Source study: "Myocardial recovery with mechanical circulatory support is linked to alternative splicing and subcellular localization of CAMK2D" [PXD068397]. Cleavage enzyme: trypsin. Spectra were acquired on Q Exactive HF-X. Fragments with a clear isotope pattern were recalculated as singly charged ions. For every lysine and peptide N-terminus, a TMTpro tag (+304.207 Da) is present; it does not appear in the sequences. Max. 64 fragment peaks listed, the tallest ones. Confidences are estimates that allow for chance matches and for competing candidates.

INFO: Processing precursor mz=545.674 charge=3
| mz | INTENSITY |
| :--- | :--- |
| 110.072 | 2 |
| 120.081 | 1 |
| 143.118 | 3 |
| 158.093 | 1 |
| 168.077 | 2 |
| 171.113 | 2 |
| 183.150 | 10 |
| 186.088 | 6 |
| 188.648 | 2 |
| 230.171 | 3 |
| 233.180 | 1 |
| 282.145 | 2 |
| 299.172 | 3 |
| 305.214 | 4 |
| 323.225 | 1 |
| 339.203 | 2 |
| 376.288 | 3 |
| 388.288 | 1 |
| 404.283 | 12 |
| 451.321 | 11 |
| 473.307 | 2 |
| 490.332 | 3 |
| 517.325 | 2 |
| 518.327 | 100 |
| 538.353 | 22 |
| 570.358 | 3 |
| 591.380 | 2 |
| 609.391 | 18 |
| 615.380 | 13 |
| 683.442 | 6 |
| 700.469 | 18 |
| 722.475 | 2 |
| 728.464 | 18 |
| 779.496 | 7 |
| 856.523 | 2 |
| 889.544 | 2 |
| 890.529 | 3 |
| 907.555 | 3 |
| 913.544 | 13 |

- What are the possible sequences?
  VNPIQGLASK (prob. 99%)

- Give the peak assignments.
  143.12: GL-CO internal
158.09: QG-CO internal
171.11: GL internal
186.09: QG internal
299.17: IQG internal
305.21: whole tag
339.20: PIQ internal
376.29: a1
404.28: b1
451.32: y1
490.33: a2
518.33: b2
538.35: y2
591.38: y3-H2O
609.39: y3
615.38: b3
700.47: a4
722.48: y4
728.46: b4
779.50: y5
856.52: b5
889.54: y6-H2O
890.53: y6-NH3
907.56: y6
913.54: b6

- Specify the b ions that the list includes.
  b1, b2, b3, b4, b5 and b6.